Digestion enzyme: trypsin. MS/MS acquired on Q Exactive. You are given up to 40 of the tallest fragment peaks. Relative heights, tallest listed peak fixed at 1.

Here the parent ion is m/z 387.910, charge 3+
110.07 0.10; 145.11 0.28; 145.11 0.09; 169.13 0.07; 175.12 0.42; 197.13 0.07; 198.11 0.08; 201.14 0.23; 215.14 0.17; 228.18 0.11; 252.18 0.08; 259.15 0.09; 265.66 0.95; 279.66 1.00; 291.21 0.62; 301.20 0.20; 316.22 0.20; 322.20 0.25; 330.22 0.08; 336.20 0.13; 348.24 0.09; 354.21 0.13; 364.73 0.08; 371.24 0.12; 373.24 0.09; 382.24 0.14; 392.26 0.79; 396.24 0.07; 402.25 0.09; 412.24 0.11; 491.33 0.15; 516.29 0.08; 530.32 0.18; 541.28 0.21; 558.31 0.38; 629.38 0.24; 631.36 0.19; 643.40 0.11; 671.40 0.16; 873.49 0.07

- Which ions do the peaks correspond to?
  145.11 [tag ion], 215.14 [b(2) 2+], 279.66 [b(3) 2+], 291.21 [y(1)], 336.20 [b(4) 2+], 382.24 [precursor-NH3 3+], 392.26 [y(2)], 412.24 [b(2)-NH3], 491.33 [y(3)], 530.32 [a(3)], 541.28 [b(3)-NH3], 558.31 [b(3)], 643.40 [a(4)], 671.40 [b(4)]

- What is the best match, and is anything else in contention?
    [iTRAQ4plex]-RQELVTK[iTRAQ4plex] [very high]

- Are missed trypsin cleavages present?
  1, after R1.

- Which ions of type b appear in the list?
  b2, b3 and b4.

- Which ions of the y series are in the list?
  y1, y2 and y3.

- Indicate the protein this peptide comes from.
  Dolichyl-diphosphooligosaccharide--protein glycosyltransferase subunit 1 (Rpn1, Q91YQ5), residues 594 to 600.